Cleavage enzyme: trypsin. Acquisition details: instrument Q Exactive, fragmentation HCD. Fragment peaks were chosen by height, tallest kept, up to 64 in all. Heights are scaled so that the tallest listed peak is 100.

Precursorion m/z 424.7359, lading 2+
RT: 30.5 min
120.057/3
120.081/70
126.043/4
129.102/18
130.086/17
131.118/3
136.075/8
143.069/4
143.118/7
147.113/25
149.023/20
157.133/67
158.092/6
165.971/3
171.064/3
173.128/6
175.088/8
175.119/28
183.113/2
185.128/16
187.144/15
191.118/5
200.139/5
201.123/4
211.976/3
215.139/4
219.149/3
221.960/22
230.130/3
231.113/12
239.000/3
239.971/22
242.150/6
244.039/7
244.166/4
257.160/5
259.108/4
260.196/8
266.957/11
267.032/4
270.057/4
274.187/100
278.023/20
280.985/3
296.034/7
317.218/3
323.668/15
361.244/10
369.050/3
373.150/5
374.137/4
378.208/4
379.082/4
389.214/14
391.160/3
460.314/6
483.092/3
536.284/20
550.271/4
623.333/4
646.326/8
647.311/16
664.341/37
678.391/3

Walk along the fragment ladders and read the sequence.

The neutral mass calculated from the precursor m/z 424.7359 and charge 2+ is 847.457 Da.

y-ion series, C-terminus onward, starting at 19.018 (water plus a proton):
y1 175.119: +156.101 = R
y2 274.187: +99.068 = V
y3 389.214: +115.027 = D
y4 536.284: +147.070 = F
y5 664.341: +128.057 = Q
Interval from the last y ion to the full peptide (MH+): 184.12 = possibly A + L/I

Partial sequence: <184.12>QFDVR.

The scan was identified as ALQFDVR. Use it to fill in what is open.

184.12: AL, 184.121 by calculation
The peptide's calculated mass is 847.455 Da.

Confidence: high
What each peak is: y1 at 175.119, y2 at 274.187, y3 at 389.214, y4 at 536.284, y5 at 664.341, b2 at 185.128, y1-NH3 at 158.092, y2-NH3 at 257.160, y5-H2O at 646.326, y5-NH3 at 647.311, y5-H2O²⁺ at 323.668, a2 at 157.133, internal-LQ at 242.150, internal-QFD at 391.160, imm(F) at 120.081